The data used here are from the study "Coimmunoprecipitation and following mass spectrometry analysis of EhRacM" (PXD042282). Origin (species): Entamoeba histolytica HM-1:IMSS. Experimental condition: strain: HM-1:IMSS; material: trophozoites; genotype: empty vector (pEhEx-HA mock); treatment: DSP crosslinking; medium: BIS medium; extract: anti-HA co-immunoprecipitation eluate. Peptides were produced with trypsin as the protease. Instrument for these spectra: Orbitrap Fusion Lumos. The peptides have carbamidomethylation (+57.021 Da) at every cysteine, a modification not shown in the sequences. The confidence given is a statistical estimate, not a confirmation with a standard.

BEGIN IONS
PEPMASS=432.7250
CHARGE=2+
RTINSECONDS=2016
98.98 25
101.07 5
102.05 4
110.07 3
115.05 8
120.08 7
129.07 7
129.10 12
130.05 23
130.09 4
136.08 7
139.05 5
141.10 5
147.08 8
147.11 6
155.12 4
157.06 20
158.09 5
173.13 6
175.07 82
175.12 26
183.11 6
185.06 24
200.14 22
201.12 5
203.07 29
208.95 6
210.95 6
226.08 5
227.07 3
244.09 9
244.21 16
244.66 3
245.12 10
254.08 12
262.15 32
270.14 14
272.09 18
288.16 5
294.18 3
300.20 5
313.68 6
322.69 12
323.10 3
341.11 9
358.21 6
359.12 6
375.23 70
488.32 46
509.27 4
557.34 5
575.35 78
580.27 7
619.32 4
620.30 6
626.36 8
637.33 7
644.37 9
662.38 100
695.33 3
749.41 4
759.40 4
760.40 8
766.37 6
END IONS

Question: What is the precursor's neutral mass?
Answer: Subtract 1.00728 from the m/z and multiply the result by 2: 863.435 Da.

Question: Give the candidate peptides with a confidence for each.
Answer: DSSSLISR
Assignment confidence: secure, 99%

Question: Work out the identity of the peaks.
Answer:
175.12 → y1
262.15 → y2
375.23 → y3
488.32 → y4
244.66 → y4^2
575.35 → y5
662.38 → y6
749.41 → y7
203.07 → b2
158.09 → y1-17
245.12 → y2-17
358.21 → y3-17
557.34 → y5-18
644.37 → y6-18
322.69 → y6-18^2
185.06 → b2-18
272.09 → b3-18
359.12 → b4-18
175.07 → a2
173.13 → internal SL-28
183.11 → internal SL-18
201.12 → internal SL
270.14 → internal SSL-18
288.16 → internal SSL

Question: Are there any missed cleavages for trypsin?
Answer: Zero.

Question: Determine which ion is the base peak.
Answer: The ion observed at m/z 662.38 is y6. It represents the last 6 residues (SSLISR), charge 1+.

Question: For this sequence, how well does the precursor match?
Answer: With a calculated m/z of 432.7247, the error comes to +0.7 ppm.